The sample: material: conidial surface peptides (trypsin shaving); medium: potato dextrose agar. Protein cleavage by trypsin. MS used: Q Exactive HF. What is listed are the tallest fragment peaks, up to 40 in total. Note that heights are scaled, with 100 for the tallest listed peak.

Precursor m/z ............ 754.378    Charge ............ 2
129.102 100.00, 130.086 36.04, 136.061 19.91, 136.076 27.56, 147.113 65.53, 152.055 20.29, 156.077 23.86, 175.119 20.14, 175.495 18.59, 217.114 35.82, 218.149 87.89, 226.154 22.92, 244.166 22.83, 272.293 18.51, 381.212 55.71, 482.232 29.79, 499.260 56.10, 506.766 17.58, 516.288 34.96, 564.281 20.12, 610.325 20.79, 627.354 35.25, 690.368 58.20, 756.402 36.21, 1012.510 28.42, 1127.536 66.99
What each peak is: {"129.102": "y1-H2O", "130.086": "y1-NH3", "136.076": "immonium Y", "147.113": "y1", "218.149": "y2", "381.212": "y3", "482.232": "b5-NH3", "499.260": "b5", "506.766": "b10++", "564.281": "b11++", "610.325": "b6-NH3", "627.354": "b6", "756.402": "b7", "1012.510": "b10", "1127.536": "b11"}
Candidate: RAEAAKEAANDYAK [99%]
Mods: none | Elemental formula: C63H102N20O23 | Calculated monoisotopic mass: 1506.7427 Da | Observed mass: 1506.741 Da | Order not shown by the fragments: R1-A5, A8-N10